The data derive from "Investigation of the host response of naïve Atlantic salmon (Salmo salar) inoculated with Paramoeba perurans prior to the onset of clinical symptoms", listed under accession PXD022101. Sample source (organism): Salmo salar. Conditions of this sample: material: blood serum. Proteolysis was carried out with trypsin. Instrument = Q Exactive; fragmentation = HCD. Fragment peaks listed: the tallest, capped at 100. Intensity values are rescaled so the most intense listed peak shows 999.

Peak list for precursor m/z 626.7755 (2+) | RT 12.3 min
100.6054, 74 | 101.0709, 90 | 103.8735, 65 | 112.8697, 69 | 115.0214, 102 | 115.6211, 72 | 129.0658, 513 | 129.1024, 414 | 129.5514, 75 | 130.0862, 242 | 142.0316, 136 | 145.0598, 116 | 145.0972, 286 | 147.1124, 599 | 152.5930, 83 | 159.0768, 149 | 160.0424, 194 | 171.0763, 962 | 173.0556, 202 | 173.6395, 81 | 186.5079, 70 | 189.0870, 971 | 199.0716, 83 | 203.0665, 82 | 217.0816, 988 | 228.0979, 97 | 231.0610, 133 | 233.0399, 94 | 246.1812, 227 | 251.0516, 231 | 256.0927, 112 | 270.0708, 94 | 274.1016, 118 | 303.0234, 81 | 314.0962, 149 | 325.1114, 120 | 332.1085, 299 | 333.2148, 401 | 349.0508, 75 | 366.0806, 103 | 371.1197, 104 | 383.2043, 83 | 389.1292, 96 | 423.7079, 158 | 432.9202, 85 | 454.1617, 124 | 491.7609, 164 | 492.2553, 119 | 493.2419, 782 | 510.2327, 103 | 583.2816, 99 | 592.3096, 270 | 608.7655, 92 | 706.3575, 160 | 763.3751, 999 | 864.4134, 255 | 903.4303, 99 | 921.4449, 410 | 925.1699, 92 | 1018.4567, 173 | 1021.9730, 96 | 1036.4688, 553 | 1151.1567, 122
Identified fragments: 147.1124: y1, 246.1812: y2, 333.2148: y3, 493.2419: y4, 592.3096: y5, 706.3575: y6, 763.3751: y7, 864.4134: y8, 921.4449: y9, 1036.4688: y10, 217.0816: b2, 332.1085: b3, 389.1292: b4, 129.1024: y1-H2O, 130.0862: y1-NH3, 423.7079: y8-H2O^2, 903.4303: y9-H2O, 1018.4567: y10-H2O, 510.2327: y10-NH3^2, 199.0716: b2-H2O, 314.0962: b3-H2O, 371.1197: b4-H2O, 189.0870: a2, 145.0598: DG-CO internal, 159.0768: GT internal, 173.0556: DG internal, 203.0665: DD-CO internal, 231.0610: DD internal, 256.0927: DGT-H2O internal, 274.1016: DGT internal
Top hit: TDDGTGNVC[Carbamidomethyl]SVK
How sure: 0.99
Modified residues: carbamidomethylation on C9; Monoisotopic mass: 1251.5401 Da; Mass error: -2.9 ppm; Intensity explained: 66%; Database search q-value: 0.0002; From protein: Meprin A subunit (mep1a.2, A0A1S3MAL5); Location: 362-373; Protein's organism: Salmo salar; Observed mass: 1251.536 Da; Order not fixed by the main ion series: T1-D2